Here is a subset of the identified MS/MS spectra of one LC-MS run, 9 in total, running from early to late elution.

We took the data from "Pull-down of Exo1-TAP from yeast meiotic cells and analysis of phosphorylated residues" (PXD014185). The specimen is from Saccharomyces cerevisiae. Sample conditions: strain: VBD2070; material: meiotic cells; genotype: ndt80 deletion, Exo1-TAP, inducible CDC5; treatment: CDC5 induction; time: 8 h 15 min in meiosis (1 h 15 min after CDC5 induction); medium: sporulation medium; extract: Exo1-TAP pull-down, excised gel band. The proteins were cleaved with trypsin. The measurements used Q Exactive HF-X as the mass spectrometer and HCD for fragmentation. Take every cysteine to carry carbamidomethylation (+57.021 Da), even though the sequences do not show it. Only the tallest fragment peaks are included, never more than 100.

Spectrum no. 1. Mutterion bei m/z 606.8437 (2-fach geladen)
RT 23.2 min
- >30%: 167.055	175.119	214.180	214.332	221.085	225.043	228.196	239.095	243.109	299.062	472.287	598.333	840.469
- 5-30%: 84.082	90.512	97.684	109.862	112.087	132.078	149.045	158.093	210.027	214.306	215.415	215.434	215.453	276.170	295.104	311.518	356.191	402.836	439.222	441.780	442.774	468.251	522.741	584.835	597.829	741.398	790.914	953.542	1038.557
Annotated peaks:
- 175.119: y1
- 472.287: y4
- 243.109: b2
- 356.191: b3
- 741.398: b6
- 1038.557: b9
- 158.093: y1-NH3
- 840.469: y7-NH3
- 953.542: y8-NH3
- 439.222: b4-H2O
- 597.829: p-H2O++
- 598.333: p-NH3++
- 112.087: immonium R-NH3
Matches:
1. NQITQRPSLR - 90%
Molecular formula: C50H89N19O16
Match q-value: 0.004
Organism: Saccharomyces cerevisiae
Measured neutral mass: 1211.673 Da

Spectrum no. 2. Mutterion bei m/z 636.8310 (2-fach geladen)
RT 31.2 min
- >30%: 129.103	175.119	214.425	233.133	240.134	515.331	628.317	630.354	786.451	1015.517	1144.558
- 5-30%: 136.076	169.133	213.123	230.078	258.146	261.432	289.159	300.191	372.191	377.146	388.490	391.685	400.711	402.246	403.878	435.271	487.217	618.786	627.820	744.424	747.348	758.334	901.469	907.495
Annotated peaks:
- 175.119: y1
- 289.159: y2
- 402.246: y3
- 515.331: y4
- 630.354: y5
- 786.451: y7
- 901.469: y8
- 1015.517: y9
- 1144.558: y10
- 258.146: b2
- 372.191: b3
- 487.217: b4
- 758.334: b7
- 240.134: b2-H2O
- 627.820: p-H2O++
- 628.317: p-NH3++
- 230.078: internal ND
Matches:
1. KENDGVDIINR - 99%
Molecular formula: C52H89N17O20
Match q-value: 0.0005
Organism: Saccharomyces cerevisiae
Measured neutral mass: 1271.647 Da

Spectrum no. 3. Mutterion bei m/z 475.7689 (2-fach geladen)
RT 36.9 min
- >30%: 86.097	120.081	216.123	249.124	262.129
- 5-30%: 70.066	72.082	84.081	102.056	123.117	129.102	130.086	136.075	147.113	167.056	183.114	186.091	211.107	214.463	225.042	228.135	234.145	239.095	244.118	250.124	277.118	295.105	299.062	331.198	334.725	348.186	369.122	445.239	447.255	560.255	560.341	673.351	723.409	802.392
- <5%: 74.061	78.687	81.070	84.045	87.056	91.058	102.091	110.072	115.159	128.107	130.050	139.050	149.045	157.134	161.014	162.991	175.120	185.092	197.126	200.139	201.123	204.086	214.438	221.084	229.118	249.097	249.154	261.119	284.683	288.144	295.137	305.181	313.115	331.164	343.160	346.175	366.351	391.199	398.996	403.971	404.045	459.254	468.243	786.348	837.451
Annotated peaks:
- 147.113: y1
- 234.145: y2
- 348.186: y3
- 447.255: y4
- 560.341: y5
- 723.409: y6
- 837.451: y7
- 228.135: b2
- 391.199: b3
- 129.102: y1-H2O
- 130.086: y1-NH3
- 331.164: y3-NH3
- 211.107: b2-NH3
- 200.139: a2
- 72.082: immonium V
- 84.081: immonium K-NH3
- 86.097: immonium L/I
- 87.056: immonium N
- 136.075: immonium Y
Matches:
1. LNYLVNSK - 99%
Molecular formula: C43H71N11O13
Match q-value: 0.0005
Organism: Saccharomyces cerevisiae
Measured neutral mass: 949.523 Da

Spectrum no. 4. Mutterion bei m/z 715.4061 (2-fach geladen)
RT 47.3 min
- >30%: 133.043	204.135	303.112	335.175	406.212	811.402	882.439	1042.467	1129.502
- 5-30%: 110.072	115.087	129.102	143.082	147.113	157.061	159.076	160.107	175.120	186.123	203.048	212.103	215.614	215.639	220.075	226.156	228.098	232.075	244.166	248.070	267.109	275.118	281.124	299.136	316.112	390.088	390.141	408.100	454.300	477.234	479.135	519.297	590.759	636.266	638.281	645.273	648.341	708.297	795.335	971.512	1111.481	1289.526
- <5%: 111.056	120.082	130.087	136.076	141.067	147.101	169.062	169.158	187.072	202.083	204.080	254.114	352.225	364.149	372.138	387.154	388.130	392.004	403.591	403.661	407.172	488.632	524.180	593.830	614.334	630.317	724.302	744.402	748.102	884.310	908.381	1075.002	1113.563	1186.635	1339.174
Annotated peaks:
- 147.113: y1
- 244.166: y2
- 454.300: y4
- 267.109: b2
- 638.281: b5
- 1186.635: b10
- 593.830: b10++
- 129.102: y1-H2O
- 130.087: y1-NH3
- 226.156: y2-H2O
- 110.072: immonium H
Matches:
1. HEEELPKLPLPK - 90%
Molecular formula: C66H108N16O19
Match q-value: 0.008
Organism: Saccharomyces cerevisiae
Measured neutral mass: 1428.798 Da

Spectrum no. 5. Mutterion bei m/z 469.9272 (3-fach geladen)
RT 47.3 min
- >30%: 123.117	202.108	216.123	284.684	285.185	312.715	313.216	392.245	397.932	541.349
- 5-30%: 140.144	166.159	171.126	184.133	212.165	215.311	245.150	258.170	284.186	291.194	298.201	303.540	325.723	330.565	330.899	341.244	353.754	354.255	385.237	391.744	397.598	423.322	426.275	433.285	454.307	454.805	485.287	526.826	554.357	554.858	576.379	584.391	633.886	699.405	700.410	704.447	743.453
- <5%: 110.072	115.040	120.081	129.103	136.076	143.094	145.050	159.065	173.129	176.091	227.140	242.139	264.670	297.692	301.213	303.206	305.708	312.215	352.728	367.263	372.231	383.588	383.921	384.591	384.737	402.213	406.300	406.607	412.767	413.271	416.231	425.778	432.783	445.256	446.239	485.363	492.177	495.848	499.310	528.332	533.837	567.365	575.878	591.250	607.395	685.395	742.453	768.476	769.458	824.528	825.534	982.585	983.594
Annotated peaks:
- 607.395: y5
- 704.447: y6
- 352.728: y6++
- 492.177: b4
- 591.250: b5
- 129.103: y1-H2O
- 110.072: immonium H
Matches:
1. M[+15.9949]TENVLPPHILK - 85%
2. something unlisted - 15%
Molecular formula: C63H106N16O18S
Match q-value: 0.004
Organism: Saccharomyces cerevisiae
Measured neutral mass: 1406.760 Da

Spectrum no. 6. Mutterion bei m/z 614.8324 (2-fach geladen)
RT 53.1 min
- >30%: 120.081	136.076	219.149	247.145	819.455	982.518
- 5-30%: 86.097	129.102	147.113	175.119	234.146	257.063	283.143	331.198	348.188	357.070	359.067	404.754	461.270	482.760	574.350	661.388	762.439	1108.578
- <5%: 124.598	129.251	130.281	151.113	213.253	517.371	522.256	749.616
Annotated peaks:
- 147.113: y1
- 234.146: y2
- 348.188: y3
- 461.270: y4
- 574.350: y5
- 661.388: y6
- 331.198: y6++
- 762.439: y7
- 819.455: y8
- 982.518: y9
- 247.145: b2
- 129.102: y1-H2O
- 482.760: y9-H2O++
- 219.149: a2
- 86.097: immonium L/I
- 120.081: immonium F
- 136.076: immonium Y
Matches:
1. VFYGTSIINSK - 99%
Molecular formula: C57H89N13O17
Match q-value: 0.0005
Organism: Saccharomyces cerevisiae
Measured neutral mass: 1227.650 Da

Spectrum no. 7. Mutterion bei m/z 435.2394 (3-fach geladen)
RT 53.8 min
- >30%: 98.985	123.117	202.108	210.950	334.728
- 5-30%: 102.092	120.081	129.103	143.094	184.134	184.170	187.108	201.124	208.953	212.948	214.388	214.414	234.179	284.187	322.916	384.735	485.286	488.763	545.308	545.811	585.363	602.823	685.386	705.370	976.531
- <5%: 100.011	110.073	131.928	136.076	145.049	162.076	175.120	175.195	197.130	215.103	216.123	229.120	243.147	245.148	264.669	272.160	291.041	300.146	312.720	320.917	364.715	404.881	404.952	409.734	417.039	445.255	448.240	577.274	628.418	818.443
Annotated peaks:
- 175.120: y1
- 448.240: y3
- 577.274: y4
- 705.370: y5
- 818.443: y6
- 409.734: y6++
- 445.255: y7++
- 976.531: y8
- 488.763: y8++
- 545.308: y9++
- 602.823: y10++
- 215.103: b2
- 187.108: a2
- 545.811: y9++ iso1
Matches:
1. VDISALKECLR - 90%
Molecular formula: C55H98N16O18S
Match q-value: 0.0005
Organism: Saccharomyces cerevisiae
Measured neutral mass: 1302.696 Da

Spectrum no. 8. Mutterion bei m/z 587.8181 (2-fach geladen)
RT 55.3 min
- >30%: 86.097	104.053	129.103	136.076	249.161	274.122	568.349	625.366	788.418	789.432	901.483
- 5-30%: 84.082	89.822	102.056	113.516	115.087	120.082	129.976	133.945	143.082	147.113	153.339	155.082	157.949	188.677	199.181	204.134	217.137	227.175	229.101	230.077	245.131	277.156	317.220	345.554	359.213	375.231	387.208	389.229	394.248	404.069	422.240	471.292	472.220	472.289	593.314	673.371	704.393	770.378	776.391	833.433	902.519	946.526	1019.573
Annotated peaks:
- 147.113: y1
- 204.134: y2
- 317.220: y3
- 471.292: y5
- 568.349: y6
- 625.366: y7
- 788.418: y8
- 143.082: b2
- 274.122: b3
- 387.208: b4
- 129.103: y1-H2O
- 115.087: a2
- 359.213: a4
- 155.082: internal GP
- 217.137: internal ML-CO
- 245.131: internal ML
- 249.161: internal LY-CO
- 277.156: internal LY
- 422.240: internal PPGIG
- 84.082: immonium K-NH3
- 86.097: immonium L/I
- 104.053: immonium M
- 136.076: immonium Y
Matches:
1. AAMLYGPPGIGK - 99%
Molecular formula: C54H87N13O14S
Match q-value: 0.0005
Organism: Saccharomyces cerevisiae
Measured neutral mass: 1173.622 Da

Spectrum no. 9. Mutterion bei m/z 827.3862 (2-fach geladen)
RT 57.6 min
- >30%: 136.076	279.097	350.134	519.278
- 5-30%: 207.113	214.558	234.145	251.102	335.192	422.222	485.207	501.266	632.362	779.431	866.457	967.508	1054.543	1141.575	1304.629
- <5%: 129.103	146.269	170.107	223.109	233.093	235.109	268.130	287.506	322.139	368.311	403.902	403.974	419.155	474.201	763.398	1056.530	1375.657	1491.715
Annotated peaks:
- 234.145: y2
- 335.192: y3
- 422.222: y4
- 519.278: y5
- 632.362: y6
- 779.431: y7
- 866.457: y8
- 967.508: y9
- 1054.543: y10
- 1141.575: y11
- 1304.629: y12
- 1375.657: y13
- 279.097: b2
- 350.134: b3
- 129.103: y1-H2O
- 501.266: y5-H2O
- 251.102: a2
- 322.139: a3
- 207.113: internal AY-CO
- 235.109: internal AY
- 136.076: immonium Y
Matches:
1. YDAYSSTSFIPSTSK - 99%
Molecular formula: C74H108N16O27
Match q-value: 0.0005
Organism: Saccharomyces cerevisiae
Measured neutral mass: 1652.758 Da